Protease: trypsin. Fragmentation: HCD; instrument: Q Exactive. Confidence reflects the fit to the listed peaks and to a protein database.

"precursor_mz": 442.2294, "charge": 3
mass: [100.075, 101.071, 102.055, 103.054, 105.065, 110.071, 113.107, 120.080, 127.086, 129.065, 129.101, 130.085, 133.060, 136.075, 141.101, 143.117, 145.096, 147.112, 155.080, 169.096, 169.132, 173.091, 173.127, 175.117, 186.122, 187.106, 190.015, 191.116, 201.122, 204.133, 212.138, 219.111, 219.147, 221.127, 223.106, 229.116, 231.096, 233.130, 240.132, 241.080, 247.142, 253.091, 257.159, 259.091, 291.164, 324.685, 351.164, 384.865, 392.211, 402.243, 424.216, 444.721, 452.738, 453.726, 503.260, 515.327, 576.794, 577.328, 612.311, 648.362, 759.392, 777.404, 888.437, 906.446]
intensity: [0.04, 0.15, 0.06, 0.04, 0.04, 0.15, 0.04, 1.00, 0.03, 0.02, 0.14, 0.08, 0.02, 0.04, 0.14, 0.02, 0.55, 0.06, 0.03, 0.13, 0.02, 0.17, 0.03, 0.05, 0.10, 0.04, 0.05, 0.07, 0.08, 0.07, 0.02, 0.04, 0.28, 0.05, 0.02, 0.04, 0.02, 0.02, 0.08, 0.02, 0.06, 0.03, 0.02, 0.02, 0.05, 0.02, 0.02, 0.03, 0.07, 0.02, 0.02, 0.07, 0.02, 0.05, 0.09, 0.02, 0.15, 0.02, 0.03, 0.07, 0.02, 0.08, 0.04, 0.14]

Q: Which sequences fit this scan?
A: TAFVEEAK(cam)TSGK - 90%

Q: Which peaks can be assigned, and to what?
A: [(102.055, "imm(E)"), (120.080, "imm(F)"), (129.101, "y1-H2O"), (130.085, "y1-NH3"), (145.096, "a2"), (147.112, "y1"), (155.080, "b2-H2O"), (173.091, "b2"), (186.122, "y2-H2O"), (187.106, "y2-NH3"), (191.116, "AF-CO internal"), (201.122, "VE-CO internal"), (204.133, "y2"), (219.111, "AF internal"), (219.147, "FV-CO internal"), (229.116, "VE internal"), (231.096, "EE-CO internal"), (241.080, "EE-H2O internal"), (247.142, "FV internal"), (257.159, "AK(cam) internal"), (259.091, "EE internal"), (291.164, "y3"), (324.685, "y6^2"), (384.865, "y10^3"), (392.211, "y4"), (444.721, "y8-H2O^2"), (453.726, "y8^2"), (503.260, "y9^2"), (576.794, "y10^2"), (577.328, "y5"), (612.311, "y11^2"), (648.362, "y6"), (759.392, "y7-H2O"), (777.404, "y7"), (888.437, "y8-H2O"), (906.446, "y8")]